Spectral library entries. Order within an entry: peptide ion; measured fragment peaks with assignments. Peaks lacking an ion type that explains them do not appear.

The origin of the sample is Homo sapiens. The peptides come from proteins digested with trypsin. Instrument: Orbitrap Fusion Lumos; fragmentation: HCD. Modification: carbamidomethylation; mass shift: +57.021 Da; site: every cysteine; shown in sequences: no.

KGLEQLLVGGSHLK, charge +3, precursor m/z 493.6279
129.102 3 y1-H2O | 147.113 3 y1 | 171.113 5 int GL | 185.165 4 int LV-CO |
213.160 2 int LV | 260.197 2 y2 | 278.658 5 b5++ | 299.208 1 b3 |
299.669 7 y6++ | 335.200 5 b6++ | 339.141 5 int GGSH | 349.203 14 y7++ |
391.742 3 b7++ | 397.256 3 y3 | 405.745 2 y8++ | 410.240 2 b4-H2O |
428.250 4 b4 | 484.286 2 y4 | 523.298 3 y5-H2O | 538.298 3 b5-H2O |
539.283 7 b5-NH3 | 541.308 11 y5 | 556.309 33 b5 | 580.320 3 y6-H2O |
598.331 100 y6 | 641.398 4 a6 | 651.382 5 b6-H2O | 652.368 7 b6-NH3 |
669.393 87 b6 | 679.388 3 y7-H2O | 697.399 76 y7 | 754.481 3 a7 |
764.466 2 b7-H2O | 765.453 5 b7-NH3 | 782.477 55 b7 | 810.483 13 y8 |
881.545 3 b8
Posterior probability: 0.99

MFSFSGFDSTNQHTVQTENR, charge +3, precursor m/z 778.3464
175.119 6 y1 | 207.113 16 int FS-CO | 235.108 13 int FS | 251.121 100 a2 |
279.116 35 b2 | 289.162 15 y2 | 348.138 17 b3-H2O | 366.148 23 b3 |
407.157 4 int SGFD | 418.205 5 y3 | 492.747 3 y8++ | 495.206 3 b4-H2O |
519.253 16 y4 | 613.798 3 y10++ | 647.311 28 y5 | 664.321 4 y11++ |
698.832 4 y12-H2O++ | 707.837 26 y12++ | 746.379 20 y6 | 756.840 6 y13-NH3++ |
765.350 20 y13++ | 772.676 3 parent-NH3+++ | 838.885 13 y14++ | 847.427 33 y7 |
858.391 5 y15-H2O++ | 858.886 11 y15-NH3++ | 867.395 50 y15++ | 901.906 13 y16-H2O++ |
902.405 18 y16-NH3++ | 910.911 73 y16++ | 1018.957 12 y18-H2O++ | 1019.455 24 y18-NH3++ |
1027.961 75 y18++ | 1092.990 4 y19-NH3++ | 1095.524 3 y9-NH3 | 1101.497 10 y19++ |
1101.997 18 y19++ iso1 | 1112.544 10 y9 | 1226.586 8 y10 | 1327.633 5 y11 |
1414.665 6 y12 | 1529.691 6 y13
Posterior probability: 0.99